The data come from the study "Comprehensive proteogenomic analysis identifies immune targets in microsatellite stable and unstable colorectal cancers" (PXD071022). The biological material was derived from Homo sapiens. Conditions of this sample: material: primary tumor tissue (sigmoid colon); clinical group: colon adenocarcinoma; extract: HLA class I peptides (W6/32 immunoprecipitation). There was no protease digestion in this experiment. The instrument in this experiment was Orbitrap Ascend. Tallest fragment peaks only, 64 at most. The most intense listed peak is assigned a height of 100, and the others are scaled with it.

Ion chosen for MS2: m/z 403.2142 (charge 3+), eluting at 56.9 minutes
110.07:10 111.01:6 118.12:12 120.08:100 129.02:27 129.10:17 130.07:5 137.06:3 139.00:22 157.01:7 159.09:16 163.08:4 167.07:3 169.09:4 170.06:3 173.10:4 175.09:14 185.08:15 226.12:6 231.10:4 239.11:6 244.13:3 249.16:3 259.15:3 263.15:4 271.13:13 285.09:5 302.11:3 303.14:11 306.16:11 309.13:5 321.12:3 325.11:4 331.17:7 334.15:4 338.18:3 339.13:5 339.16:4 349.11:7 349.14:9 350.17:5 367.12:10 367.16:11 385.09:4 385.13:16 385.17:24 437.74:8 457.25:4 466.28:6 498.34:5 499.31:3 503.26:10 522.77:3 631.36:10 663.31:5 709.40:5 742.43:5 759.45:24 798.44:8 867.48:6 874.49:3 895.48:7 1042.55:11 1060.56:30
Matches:
  FWDKKVTHF	high
Mods: none
Formula: C60H82N14O13
Explained intensity: 44%
Backbone bonds with an ion: 7 of 8
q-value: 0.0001
Species: Homo sapiens
Observed mass: 1206.621 Da
Peak assignments: 120.08 immonium F | 1060.56 y8 | 759.45 y6 | 159.09 immonium W | 1042.55 b8 | 303.14 y2 | 306.16 a2 | 110.07 immonium H | 503.26 y4 | 631.36 y5 | 437.74 y7^2+ | 466.28 int(KVTH) | 239.11 int(TH) | 742.43 y6-NH3 | 334.15 b2 | 302.11 int(WD) | 338.18 int(VTH) | 874.49 y7 | 244.13 int(DK)